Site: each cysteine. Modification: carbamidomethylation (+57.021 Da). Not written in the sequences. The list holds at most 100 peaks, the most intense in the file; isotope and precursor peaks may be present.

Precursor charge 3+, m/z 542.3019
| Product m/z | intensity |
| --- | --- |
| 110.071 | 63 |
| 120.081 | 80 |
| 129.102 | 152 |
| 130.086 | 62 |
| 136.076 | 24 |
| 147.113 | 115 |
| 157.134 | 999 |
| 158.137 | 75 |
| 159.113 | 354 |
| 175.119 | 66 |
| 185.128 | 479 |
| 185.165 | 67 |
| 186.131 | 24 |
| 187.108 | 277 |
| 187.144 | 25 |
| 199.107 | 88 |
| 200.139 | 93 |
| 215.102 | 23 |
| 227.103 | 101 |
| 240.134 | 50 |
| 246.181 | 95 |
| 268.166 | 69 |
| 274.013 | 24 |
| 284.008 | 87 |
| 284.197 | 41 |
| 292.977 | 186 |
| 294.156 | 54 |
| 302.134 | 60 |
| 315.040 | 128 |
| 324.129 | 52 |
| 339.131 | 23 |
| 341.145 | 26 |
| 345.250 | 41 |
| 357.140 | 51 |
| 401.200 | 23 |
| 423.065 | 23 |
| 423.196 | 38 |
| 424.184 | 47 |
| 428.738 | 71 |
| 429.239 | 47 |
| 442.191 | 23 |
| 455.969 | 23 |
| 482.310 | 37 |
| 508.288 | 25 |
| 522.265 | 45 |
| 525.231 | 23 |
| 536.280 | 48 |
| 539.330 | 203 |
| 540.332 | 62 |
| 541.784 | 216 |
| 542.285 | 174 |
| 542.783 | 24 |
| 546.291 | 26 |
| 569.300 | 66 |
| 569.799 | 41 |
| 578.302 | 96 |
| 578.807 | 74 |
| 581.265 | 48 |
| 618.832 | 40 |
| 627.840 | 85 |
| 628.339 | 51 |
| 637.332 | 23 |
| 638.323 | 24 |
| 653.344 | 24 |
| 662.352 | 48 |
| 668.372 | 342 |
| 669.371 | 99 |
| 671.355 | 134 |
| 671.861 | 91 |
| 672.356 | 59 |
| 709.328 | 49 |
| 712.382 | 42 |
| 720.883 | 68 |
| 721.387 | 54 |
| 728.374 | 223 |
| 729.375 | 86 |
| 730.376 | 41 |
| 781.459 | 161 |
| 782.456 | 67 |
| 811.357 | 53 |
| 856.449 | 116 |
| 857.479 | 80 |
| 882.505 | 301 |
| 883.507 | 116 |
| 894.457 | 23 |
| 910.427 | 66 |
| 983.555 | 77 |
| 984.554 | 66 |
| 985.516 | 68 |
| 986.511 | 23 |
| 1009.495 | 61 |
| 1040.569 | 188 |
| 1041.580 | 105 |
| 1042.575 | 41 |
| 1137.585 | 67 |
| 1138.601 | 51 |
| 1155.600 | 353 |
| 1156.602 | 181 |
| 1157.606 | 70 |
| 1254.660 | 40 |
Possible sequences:
#1 AIVSVN(+0.98)GTTIEGHVVK (very high, 99%)
Precursor mass error: +0.4 ppm
Explained intensity: 67%
Backbone bonds with an ion: 14 of 15
Measured neutral mass: 1623.884 Da
Fragment matches: 147.11: y1, 246.18: y2, 345.25: y3, 482.31: y4, 539.33: y5, 668.37: y6, 781.46: y7, 882.51: y8, 983.56: y9, 1040.57: y10, 1155.60: y11, 578.30: y11^2+, 1254.66: y12, 627.84: y12^2+, 671.36: y13^2+, 720.88: y14^2+, 185.13: b2, 284.20: b3, 129.10: y1-H2O, 130.09: y1-NH3, 1137.59: y11-H2O, 569.30: y11-H2O^2+, 618.83: y12-H2O^2+, 662.35: y13-H2O^2+, 712.38: y14-NH3^2+, 157.13: a2, 159.11: int. VS-CO, 187.11: int. VS, 215.10: int. VN(+0.98), 294.16: int. GHV, 302.13: int. SVN(+0.98), 324.13: int. EGH, 423.20: int. EGHV, 110.07: H immonium, 158.14: a2 iso1, 186.13: b2 iso1, 540.33: y5 iso1, 569.80: y11-H2O^2+ iso1, 578.81: y11^2+ iso1, 628.34: y12^2+ iso1, 669.37: y6 iso1, 671.86: y13^2+ iso1, 721.39: y14^2+ iso1, 782.46: y7 iso1, 883.51: y8 iso1, 984.55: y9 iso1, 1041.58: y10 iso1, 1042.58: y10 iso2, 1156.60: y11 iso1, 1157.61: y11 iso2

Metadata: The sample is from Homo sapiens. Fragmentation: HCD.